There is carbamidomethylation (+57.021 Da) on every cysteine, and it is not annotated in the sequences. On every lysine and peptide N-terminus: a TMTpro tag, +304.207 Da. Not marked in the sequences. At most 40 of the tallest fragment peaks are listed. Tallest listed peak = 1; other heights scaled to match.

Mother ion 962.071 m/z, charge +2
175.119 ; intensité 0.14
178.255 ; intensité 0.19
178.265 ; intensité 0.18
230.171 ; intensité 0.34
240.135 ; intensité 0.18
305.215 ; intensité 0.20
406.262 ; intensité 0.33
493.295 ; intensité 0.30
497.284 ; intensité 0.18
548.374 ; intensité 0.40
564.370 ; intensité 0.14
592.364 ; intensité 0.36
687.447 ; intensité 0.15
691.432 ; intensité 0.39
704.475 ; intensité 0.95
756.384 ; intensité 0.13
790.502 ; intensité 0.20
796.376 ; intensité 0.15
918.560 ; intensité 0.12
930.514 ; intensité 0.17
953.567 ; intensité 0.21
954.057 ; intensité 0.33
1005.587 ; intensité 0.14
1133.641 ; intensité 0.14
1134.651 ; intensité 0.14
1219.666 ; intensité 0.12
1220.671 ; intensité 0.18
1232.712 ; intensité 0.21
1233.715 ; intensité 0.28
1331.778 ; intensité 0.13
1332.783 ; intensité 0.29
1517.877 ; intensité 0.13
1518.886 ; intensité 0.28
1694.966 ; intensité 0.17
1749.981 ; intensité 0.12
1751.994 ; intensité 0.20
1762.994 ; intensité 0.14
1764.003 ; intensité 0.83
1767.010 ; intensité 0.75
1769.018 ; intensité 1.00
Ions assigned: 548.374 y_2, 704.475 y_3, 1005.587 y_5, 1133.641 y_6, 1232.712 y_7, 1331.778 y_8, 1517.877 y_10, 406.262 b_1, 493.295 b_2, 592.364 b_3, 691.432 b_4, 790.502 b_5, 918.560 b_6, 1219.666 b_8, 687.447 y_3-NH3, 564.370 a_3, 953.567 precursor-NH3++, 305.215 intact tag, 1134.651 y_6 isotope, 1220.671 b_8 isotope, 1233.715 y_7 isotope
Putative IDs:
1. TSVVVQWDRPK, 0.99
PTMs: only the fixed ones
Matched intensity: 48%
From protein: Myomesin 2 (Myom2, Q14BI5)
Protein's organism: Mus musculus
Observed mass: 1922.127 Da
Residues whose order the peaks leave open: W7-D8, P10-K11

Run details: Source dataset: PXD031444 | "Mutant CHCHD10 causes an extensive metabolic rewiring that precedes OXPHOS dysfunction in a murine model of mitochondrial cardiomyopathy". The sample comes from Mus musculus. The sample: material: heart. Protease for the digest: trypsin. Note that the data were acquired on Orbitrap Fusion Lumos with HCD fragmentation.